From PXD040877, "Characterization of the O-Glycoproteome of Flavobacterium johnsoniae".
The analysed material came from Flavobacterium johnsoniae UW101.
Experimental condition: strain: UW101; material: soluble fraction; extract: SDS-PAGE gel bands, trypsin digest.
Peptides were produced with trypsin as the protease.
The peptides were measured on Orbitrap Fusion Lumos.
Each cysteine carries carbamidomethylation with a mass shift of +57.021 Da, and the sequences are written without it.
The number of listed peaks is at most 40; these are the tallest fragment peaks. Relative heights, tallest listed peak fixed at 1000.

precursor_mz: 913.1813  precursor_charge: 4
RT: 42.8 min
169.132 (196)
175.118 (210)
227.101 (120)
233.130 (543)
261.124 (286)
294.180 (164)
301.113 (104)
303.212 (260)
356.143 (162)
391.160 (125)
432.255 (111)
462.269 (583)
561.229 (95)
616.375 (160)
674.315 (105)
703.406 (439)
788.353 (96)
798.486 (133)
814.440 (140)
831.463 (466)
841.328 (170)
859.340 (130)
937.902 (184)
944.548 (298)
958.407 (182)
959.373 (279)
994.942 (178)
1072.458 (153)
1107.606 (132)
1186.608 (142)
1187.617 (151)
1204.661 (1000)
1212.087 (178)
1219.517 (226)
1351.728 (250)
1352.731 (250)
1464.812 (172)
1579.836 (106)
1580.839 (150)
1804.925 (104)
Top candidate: M(+15.99)IGENLNFEYPEETYSHDLFPYIQSALEKR, 99%
Monoisotopic mass: 3648.7083 Da
Matched intensity: 67%
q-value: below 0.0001
Species: Flavobacterium johnsoniae
Order not shown by the fragments: M1-I2, G3-N5, F8-Y10, P11-H17, A26-L27
Assigned peaks: 1204.661 = y10, 233.130 = a2, 831.463 = y7, 703.406 = y6, 944.548 = y8, 261.124 = b2, 303.212 = y2, 1352.731 = y11 13C, 1351.728 = y11, 175.118 = y1, 1212.087 = y20 2+, 1464.812 = y12, 356.143 = int. PEE, 616.375 = y5, 1580.839 = y13 13C, 814.440 = y7-NH3, 1107.606 = y9, 391.160 = int. NFE, 227.101 = int. PE, 432.255 = y3, 1579.836 = y13, 674.315 = b6, 301.113 = int. GEN, 788.353 = b7, 561.229 = b5